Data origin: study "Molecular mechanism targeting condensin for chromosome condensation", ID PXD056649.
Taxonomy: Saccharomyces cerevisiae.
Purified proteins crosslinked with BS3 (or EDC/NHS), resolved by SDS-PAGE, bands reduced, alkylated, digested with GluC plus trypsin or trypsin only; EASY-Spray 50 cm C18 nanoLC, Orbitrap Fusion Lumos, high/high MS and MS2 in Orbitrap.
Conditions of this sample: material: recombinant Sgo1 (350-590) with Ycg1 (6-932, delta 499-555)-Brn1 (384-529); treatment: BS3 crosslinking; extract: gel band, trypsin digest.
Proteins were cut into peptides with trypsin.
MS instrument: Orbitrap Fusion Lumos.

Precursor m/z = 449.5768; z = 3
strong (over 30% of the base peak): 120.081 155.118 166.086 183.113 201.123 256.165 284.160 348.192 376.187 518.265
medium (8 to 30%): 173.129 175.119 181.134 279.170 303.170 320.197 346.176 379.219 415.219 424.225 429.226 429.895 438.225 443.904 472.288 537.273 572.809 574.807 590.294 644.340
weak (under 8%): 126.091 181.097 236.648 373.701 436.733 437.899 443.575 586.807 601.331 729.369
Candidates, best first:
* [+42.0106]-RIYDREPTVR (85%)
Precursor error: -1.2 ppm
Explained intensity: 30%
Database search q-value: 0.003
Neutral mass: 1345.709 Da
Order not shown by the fragments: P7-T8
Assignments: 175.119 [y1+], 236.648 [y4++], 373.701 [b5++], 379.219 [y6++], 436.733 [y7++], 438.225 [b6++], 443.575 [precursor-H2O+++], 443.904 [precursor-NH3+++], 472.288 [y4+], 518.265 [y8++], 537.273 [b8++], 574.807 [y9++], 586.807 [b9++], 590.294 [b4+], 601.331 [y5+], 729.369 [b5-NH3+]